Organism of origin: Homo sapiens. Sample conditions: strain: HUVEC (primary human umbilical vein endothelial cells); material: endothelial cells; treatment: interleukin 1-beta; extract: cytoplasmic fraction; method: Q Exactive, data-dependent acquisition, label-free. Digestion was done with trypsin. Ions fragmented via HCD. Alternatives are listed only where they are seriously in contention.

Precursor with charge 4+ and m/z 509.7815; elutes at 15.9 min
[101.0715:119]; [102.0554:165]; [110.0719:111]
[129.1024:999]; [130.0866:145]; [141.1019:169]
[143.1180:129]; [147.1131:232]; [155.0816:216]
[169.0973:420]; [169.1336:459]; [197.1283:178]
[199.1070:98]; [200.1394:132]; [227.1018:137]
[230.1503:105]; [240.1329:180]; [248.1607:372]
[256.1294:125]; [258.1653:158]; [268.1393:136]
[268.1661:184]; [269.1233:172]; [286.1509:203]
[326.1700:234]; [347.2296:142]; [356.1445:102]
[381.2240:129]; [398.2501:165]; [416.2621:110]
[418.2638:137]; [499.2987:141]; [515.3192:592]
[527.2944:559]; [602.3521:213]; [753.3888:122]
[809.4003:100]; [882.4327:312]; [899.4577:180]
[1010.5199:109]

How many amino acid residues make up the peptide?
The peptide is 18 residues long.

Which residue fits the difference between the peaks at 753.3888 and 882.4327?
Measured gap 129.0439 versus residue mass 129.0426: a match to glutamate (E).

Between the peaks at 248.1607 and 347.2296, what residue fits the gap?
With a residue mass of 99.0684, valine (V) matches the gap of 99.0689.

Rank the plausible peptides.
* ERIQPEEKPVEVSPAVTK (0.99)

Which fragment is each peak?
immonium Q at 101.0715; a1 at 102.0554; y1-H2O at 129.1024; y1-NH3 at 130.0866; internal PA-CO at 141.1019; y1 at 147.1131; internal PA at 169.0973; internal PV-CO at 169.1336; internal PV at 197.1283; internal PE-CO at 199.1070; internal PE at 227.1018; y2-H2O at 230.1503; y2 at 248.1607; internal SPA at 256.1294; y5^2 at 258.1653; b2-H2O at 268.1393; internal PAV at 268.1661; b2-NH3 at 269.1233; b2 at 286.1509; internal PVE at 326.1700; y3 at 347.2296; internal PEE at 356.1445; b3-H2O at 381.2240; internal RIQ at 398.2501; y4 at 418.2638; a4 at 499.2987; y5 at 515.3192; b4 at 527.2944; y6 at 602.3521; b6 at 753.3888; b7 at 882.4327; b8 at 1010.5199

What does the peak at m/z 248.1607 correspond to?
m/z 248.1607 = y2; the last 2 residues (TK), charge 1+.